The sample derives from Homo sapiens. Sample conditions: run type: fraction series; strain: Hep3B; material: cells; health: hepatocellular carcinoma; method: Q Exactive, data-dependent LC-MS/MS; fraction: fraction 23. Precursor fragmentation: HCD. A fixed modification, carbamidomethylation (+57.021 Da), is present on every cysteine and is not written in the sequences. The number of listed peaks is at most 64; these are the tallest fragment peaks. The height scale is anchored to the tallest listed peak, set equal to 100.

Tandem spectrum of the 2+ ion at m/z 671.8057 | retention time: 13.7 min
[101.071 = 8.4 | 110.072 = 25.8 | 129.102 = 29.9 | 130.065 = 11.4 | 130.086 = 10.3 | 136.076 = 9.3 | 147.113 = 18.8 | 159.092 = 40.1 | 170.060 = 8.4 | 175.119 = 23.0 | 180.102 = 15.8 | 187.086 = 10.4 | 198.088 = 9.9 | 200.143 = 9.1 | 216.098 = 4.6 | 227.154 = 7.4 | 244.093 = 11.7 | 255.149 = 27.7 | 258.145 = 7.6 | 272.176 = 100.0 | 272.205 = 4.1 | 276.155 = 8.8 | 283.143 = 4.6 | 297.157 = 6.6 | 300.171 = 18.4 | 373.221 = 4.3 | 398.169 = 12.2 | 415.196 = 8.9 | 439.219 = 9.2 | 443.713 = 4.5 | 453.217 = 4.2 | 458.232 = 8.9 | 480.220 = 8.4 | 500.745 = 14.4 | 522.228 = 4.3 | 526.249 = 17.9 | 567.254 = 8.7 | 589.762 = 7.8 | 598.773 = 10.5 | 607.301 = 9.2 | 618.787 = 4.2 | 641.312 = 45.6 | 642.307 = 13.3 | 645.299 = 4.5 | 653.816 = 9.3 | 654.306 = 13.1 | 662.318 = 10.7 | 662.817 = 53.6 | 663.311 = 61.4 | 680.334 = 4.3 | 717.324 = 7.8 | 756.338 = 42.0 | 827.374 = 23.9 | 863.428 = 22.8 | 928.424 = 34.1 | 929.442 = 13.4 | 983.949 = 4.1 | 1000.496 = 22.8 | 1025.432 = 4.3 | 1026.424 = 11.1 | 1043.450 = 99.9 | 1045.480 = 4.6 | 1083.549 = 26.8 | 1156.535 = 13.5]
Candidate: WIDTADGSANHR
Confidence: probable, 90%
Competing matches: none
Formula: C56H83N19O20; Error: -6.9 ppm; Intensity explained: 47%; Cleavages seen: 7 of 11; Observed mass: 1341.597 Da
Fragment matches: {"110.072": "H immonium", "159.092": "W immonium", "175.119": "y1", "198.088": "internal GSA-H2O", "216.098": "internal GSA", "244.093": "internal ADG", "272.176": "a2", "300.171": "b2", "415.196": "b3", "522.228": "y10++", "641.312": "y6", "756.338": "y7", "827.374": "y8", "928.424": "y9", "1025.432": "y10-H2O", "1026.424": "y10-NH3", "1043.450": "y10", "1156.535": "y11"}